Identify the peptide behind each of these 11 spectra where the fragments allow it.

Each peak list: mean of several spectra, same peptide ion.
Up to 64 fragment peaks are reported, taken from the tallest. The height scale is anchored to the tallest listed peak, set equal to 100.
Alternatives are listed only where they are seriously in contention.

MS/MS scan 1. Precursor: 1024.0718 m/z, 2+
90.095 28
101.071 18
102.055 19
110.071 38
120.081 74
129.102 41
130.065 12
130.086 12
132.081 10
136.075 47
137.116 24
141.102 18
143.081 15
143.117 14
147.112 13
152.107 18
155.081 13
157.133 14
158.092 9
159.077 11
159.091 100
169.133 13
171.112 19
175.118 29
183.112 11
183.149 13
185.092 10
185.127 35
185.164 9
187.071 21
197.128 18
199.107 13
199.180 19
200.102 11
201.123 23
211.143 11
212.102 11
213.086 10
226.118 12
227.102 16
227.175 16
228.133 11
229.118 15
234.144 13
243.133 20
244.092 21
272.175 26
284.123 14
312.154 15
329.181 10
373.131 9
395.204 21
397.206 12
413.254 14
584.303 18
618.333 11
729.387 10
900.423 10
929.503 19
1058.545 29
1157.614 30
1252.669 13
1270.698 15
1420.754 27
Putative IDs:
1. LIWLTPAPANNTWTIAVR(+10.01), 0.90
Mods: a heavy SILAC label on R18; Share of listed intensity explained: 18%; Bond coverage: 5 of 17; Protein: Glycine betaine-binding protein YehZ (yehZ, P33362); Species: Escherichia coli
Assignments:
m/z 185.127: y_1
m/z 1252.669: y_11
m/z 1420.754: y_13
m/z 227.175: b_2
m/z 413.254: b_3
m/z 199.180: a_2
m/z 159.091: W immonium

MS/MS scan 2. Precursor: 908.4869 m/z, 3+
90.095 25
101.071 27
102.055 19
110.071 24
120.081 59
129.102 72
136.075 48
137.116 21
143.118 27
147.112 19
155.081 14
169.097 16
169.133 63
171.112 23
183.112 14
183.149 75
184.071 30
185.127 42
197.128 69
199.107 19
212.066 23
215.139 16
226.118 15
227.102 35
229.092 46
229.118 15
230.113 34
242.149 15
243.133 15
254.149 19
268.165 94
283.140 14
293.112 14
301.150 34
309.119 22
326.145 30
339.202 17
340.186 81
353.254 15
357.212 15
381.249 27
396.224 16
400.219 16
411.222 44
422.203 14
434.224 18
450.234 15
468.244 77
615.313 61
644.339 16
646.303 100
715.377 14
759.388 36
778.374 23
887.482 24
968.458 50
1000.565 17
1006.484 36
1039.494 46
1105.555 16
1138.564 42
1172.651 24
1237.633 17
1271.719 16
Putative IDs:
1. NNPLEAVTQ(+0.98)AVNSLVTALKLPDESAK, 0.55
2. NNPLEAVTQAVN(+0.98)SLVTALKLPDESAK, 0.40
Same sequence; the site is what is uncertain.
Protein: Protein TraC (traC, P18004); Species: Escherichia coli
Assignments (top candidate):
m/z 147.112: y_1
m/z 434.224: y_4
m/z 646.303: y_6
m/z 759.388: y_7
m/z 887.482: y_8
m/z 1000.565: y_9
m/z 1172.651: y_11
m/z 1271.719: y_12
m/z 229.092: b_2
m/z 326.145: b_3
m/z 968.458: b_9
m/z 1039.494: b_10
m/z 1138.564: b_11
m/z 129.102: y_1-H2O
m/z 212.066: b_2-NH3
m/z 309.119: b_3-NH3
m/z 422.203: b_4-NH3
m/z 283.140: internal VNS-H2O
m/z 301.150: internal VNS
m/z 340.186: internal PLE
m/z 411.222: internal PLEA
m/z 102.055: E immonium

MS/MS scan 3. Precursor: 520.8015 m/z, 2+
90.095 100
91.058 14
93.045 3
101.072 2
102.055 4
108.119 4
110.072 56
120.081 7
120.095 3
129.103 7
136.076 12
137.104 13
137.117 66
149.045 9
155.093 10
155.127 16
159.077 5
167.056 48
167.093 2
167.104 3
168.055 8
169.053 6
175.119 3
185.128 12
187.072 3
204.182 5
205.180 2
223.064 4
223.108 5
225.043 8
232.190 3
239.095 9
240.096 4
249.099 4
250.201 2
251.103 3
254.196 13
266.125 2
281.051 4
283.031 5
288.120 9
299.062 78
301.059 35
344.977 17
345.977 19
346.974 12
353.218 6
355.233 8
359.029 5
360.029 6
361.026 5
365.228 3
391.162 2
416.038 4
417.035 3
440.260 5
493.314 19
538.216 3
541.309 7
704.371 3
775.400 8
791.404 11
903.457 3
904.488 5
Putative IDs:
1. K(+8.01)LSYTGEVK(+8.01), 0.90
Mods: a heavy SILAC label on K1 and a heavy SILAC label on K9; Share of listed intensity explained: 19%; Bond coverage: 7 of 8; Protein: Transaldolase B (talB, P0A870); Species: Escherichia coli
Assignments:
m/z 155.127: y_1
m/z 254.196: y_2
m/z 440.260: y_4
m/z 541.309: y_5
m/z 704.371: y_6
m/z 791.404: y_7
m/z 904.488: y_8
m/z 250.201: b_2
m/z 137.117: y_1-H2O
m/z 365.228: y_3-H2O
m/z 232.190: b_2-H2O
m/z 102.055: E immonium
m/z 136.076: Y immonium

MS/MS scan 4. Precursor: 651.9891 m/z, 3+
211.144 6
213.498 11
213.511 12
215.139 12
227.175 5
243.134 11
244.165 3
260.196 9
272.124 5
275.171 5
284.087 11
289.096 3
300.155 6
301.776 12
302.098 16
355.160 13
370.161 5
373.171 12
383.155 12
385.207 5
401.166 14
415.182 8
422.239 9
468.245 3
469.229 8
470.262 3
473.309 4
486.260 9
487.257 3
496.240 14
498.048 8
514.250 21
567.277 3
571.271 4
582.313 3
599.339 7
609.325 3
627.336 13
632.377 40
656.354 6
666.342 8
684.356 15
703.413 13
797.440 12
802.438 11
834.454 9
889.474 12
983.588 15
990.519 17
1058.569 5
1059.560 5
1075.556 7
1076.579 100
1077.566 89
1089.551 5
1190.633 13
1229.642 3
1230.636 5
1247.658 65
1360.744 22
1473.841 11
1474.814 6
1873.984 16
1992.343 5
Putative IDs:
1. EGDVLLGIS(+79.97)TSGNSANVIK, 0.95
2. EGDVLLGIST(+79.97)SGNSANVIK, 0.05
Same sequence; the site is what is uncertain.
Mods: phosphorylation on S9; Share of listed intensity explained: 29%; Bond coverage: 11 of 18; Protein: Phosphoheptose isomerase (gmhA, P63224); Species: Escherichia coli
Assignments (top candidate):
m/z 260.196: y_2
m/z 473.309: y_4
m/z 802.438: y_8
m/z 889.474: y_9
m/z 990.519: y_10
m/z 302.098: b_3
m/z 401.166: b_4
m/z 514.250: b_5
m/z 627.336: b_6
m/z 684.356: b_7
m/z 797.440: b_8
m/z 1229.642: y_13-H3PO4
m/z 284.087: b_3-H2O
m/z 383.155: b_4-H2O
m/z 496.240: b_5-H2O
m/z 609.325: b_6-H2O
m/z 666.342: b_7-H2O
m/z 373.171: a_4
m/z 486.260: a_5
m/z 599.339: a_6
m/z 656.354: a_7
m/z 272.124: internal GDV
m/z 385.207: internal GDVL
m/z 487.257: a_5 isotope

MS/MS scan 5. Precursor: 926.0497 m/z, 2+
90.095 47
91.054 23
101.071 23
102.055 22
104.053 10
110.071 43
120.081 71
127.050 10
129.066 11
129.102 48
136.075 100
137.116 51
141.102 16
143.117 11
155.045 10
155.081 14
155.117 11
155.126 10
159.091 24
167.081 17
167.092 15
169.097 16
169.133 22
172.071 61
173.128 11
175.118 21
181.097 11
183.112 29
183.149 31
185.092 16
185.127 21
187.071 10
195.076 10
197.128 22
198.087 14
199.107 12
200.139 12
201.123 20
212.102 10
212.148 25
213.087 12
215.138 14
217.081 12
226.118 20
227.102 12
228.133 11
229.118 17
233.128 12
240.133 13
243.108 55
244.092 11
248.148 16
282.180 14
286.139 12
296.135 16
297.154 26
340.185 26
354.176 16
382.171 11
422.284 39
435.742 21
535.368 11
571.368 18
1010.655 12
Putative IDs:
1. GNAVGVELTPLEK(+8.01)LPIGK(+8.01), 0.90
Mods: a heavy SILAC label on K13 and a heavy SILAC label on K18; Share of listed intensity explained: 22%; Bond coverage: 7 of 17; Protein: 1-deoxy-D-xylulose-5-phosphate synthase (dxs, P77488); Species: Escherichia coli
Assignments:
m/z 155.126: y_1
m/z 212.148: y_2
m/z 422.284: y_4
m/z 535.368: y_5
m/z 1010.655: y_9
m/z 172.071: b_2
m/z 243.108: b_3
m/z 137.116: y_1-H2O
m/z 155.045: b_2-NH3
m/z 382.171: b_5-NH3
m/z 102.055: E immonium

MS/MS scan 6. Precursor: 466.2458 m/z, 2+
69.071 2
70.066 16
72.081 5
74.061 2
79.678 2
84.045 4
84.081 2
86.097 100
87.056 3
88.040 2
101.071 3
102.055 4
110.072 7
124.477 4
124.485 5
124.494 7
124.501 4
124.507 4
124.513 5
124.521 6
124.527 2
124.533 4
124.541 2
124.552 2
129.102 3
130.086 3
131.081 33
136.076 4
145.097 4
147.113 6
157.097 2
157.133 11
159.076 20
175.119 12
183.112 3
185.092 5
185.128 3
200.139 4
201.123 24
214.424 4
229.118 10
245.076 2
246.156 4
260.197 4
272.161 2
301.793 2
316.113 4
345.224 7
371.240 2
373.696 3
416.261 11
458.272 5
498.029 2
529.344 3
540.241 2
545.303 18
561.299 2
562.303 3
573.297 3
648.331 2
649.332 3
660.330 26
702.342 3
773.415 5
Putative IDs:
1. SAIDEAVAR, 0.99
Mods: none; Share of listed intensity explained: 66%; Bond coverage: 7 of 8
Assignments:
m/z 175.119: y_1
m/z 246.156: y_2
m/z 345.224: y_3
m/z 416.261: y_4
m/z 545.303: y_5
m/z 660.330: y_6
m/z 773.415: y_7
m/z 159.076: b_2
m/z 272.161: b_3
m/z 131.081: a_2
m/z 157.133: internal AI-CO
m/z 185.128: internal AI
m/z 201.123: internal ID-CO
m/z 229.118: internal ID
m/z 245.076: internal DE
m/z 316.113: internal DEA
m/z 72.081: V immonium
m/z 84.045: E-H2O immonium
m/z 86.097: L/I immonium
m/z 88.040: D immonium
m/z 102.055: E immonium

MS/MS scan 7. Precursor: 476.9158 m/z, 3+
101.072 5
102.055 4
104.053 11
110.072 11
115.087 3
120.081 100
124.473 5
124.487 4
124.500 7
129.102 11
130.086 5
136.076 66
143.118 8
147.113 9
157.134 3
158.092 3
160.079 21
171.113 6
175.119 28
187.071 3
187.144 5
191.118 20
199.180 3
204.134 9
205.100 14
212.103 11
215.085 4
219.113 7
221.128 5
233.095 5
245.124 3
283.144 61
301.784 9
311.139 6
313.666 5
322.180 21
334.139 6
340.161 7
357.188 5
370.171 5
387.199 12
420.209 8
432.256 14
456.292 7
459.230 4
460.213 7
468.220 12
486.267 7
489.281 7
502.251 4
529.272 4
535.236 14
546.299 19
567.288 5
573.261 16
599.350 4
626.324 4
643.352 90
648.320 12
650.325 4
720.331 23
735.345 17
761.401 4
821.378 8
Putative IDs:
1. PNQQVTIIDSEGK, 0.90
Mods: none; Share of listed intensity explained: 15%; Bond coverage: 10 of 12; Protein: Large ribosomal subunit assembly factor BipA (bipA, P0DTT0); Species: Escherichia coli
Assignments:
m/z 147.113: y_1
m/z 204.134: y_2
m/z 420.209: y_4
m/z 535.236: y_5
m/z 648.320: y_6
m/z 761.401: y_7
m/z 212.103: b_2
m/z 340.161: b_3
m/z 468.220: b_4
m/z 567.288: b_5
m/z 129.102: y_1-H2O
m/z 130.086: y_1-NH3
m/z 650.325: b_6-H2O
m/z 101.072: Q immonium
m/z 102.055: E immonium

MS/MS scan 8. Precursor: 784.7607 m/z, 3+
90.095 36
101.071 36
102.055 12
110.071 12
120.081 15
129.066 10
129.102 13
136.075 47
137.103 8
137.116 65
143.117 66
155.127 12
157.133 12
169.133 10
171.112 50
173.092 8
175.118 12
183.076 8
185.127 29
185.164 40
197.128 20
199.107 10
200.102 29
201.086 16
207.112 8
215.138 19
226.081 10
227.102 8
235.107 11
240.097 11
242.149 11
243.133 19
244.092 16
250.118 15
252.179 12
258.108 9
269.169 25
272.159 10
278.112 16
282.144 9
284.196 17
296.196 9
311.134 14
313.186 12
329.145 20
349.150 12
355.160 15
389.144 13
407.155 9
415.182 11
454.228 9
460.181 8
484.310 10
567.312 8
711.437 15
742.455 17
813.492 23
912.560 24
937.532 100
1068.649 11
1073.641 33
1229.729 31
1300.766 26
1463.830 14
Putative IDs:
1. AVIENYAQYAGVK(+8.01)PEQVLVSR(+10.01), 0.99
Mods: a heavy SILAC label on K13 and a heavy SILAC label on R21; Share of listed intensity explained: 45%; Bond coverage: 11 of 20; Protein: Histidinol-phosphate aminotransferase (hisC, P06986); Species: Escherichia coli
Assignments:
m/z 185.127: y_1
m/z 272.159: y_2
m/z 484.310: y_4
m/z 711.437: y_6
m/z 937.532: y_8
m/z 1073.641: y_9
m/z 1229.729: y_11
m/z 1300.766: y_12
m/z 1463.830: y_13
m/z 171.112: b_2
m/z 284.196: b_3
m/z 143.117: a_2
m/z 349.150: internal NYA
m/z 355.160: internal PEQ
m/z 389.144: internal ENY-H2O
m/z 407.155: internal ENY
m/z 454.228: internal PEQV
m/z 567.312: internal PEQVL
m/z 101.071: Q immonium
m/z 102.055: E immonium
m/z 136.075: Y immonium

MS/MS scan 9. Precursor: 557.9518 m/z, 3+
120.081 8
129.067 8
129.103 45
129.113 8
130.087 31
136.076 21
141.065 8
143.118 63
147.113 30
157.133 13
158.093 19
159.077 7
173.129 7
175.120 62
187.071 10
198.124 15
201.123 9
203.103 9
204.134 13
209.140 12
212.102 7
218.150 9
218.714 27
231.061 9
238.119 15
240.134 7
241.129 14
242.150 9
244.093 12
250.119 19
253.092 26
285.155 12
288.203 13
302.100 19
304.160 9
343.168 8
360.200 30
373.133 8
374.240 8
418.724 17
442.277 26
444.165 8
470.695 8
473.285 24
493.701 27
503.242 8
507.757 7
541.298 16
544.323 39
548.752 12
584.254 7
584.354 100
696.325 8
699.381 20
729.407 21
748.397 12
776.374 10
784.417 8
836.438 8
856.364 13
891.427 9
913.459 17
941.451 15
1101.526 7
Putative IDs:
1. (+57.02)-INSAKDDAAGQAIANR, 0.90
Mods: carbamidomethylation on the N-terminus; Share of listed intensity explained: 30%; Bond coverage: 7 of 15; Protein: Flagellin (fliC, P04949); Species: Escherichia coli
Assignments:
m/z 175.120: y_1
m/z 360.200: y_3
m/z 473.285: y_4
m/z 544.323: y_5
m/z 729.407: y_7
m/z 1101.526: y_11
m/z 285.155: b_2
m/z 158.093: y_1-NH3
m/z 343.168: y_3-NH3
m/z 143.118: a_1
m/z 836.438: p 2+
m/z 302.100: internal DDA
m/z 373.133: internal DDAA
m/z 129.113: R immonium

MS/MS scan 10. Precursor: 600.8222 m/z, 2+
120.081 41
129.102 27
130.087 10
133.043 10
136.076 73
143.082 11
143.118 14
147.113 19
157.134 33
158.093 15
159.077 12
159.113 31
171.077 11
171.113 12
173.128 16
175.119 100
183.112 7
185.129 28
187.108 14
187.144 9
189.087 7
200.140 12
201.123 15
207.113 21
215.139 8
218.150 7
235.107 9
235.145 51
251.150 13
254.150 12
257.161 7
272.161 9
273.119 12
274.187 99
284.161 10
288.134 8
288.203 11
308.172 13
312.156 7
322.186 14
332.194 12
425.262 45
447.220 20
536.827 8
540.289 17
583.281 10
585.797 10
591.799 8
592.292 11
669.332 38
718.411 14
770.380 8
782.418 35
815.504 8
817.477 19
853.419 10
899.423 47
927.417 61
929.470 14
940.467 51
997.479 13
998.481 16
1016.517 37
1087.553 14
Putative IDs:
1. IASFIEDHLR, 0.99
Mods: none; Share of listed intensity explained: 32%; Bond coverage: 9 of 9; Protein: S-formylglutathione hydrolase YeiG (yeiG, P33018); Species: Escherichia coli
Assignments:
m/z 175.119: y_1
m/z 288.203: y_2
m/z 425.262: y_3
m/z 540.289: y_4
m/z 669.332: y_5
m/z 782.418: y_6
m/z 1016.517: y_8
m/z 1087.553: y_9
m/z 185.129: b_2
m/z 272.161: b_3
m/z 158.093: y_1-NH3
m/z 254.150: b_3-H2O
m/z 157.134: a_2
m/z 120.081: F immonium

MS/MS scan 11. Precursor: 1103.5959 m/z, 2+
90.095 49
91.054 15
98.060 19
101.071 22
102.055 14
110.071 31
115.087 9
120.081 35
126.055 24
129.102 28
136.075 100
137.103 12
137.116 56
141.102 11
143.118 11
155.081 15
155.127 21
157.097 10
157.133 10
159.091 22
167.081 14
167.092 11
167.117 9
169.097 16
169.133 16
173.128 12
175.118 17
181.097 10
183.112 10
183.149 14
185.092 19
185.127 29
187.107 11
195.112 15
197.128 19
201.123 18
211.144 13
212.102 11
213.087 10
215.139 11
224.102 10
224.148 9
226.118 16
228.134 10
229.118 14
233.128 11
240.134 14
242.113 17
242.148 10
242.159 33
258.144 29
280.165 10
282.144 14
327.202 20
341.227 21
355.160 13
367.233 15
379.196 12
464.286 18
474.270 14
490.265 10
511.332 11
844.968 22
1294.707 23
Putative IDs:
1. SGLYPPPSLPSGLGTEAAGIVSK(+8.01), 0.90
Mods: a heavy SILAC label on K23; Share of listed intensity explained: 36%; Bond coverage: 7 of 22; Protein: Quinone oxidoreductase 1 (qorA, P28304); Species: Escherichia coli
Assignments:
m/z 155.127: y_1
m/z 242.159: y_2
m/z 341.227: y_3
m/z 511.332: y_5
m/z 1294.707: y_14
m/z 844.968: y_18 2+
m/z 258.144: b_3
m/z 137.116: y_1-H2O
m/z 224.148: y_2-H2O
m/z 240.134: b_3-H2O
m/z 224.102: internal PSG-H2O
m/z 228.134: internal GLG
m/z 242.113: internal PSG
m/z 242.148: internal AGI
m/z 282.144: internal PPS
m/z 379.196: internal PPPS
m/z 102.055: E immonium
m/z 136.075: Y immonium

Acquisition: In terms of species, the sample is from Escherichia coli. Method used for fragmentation: HCD.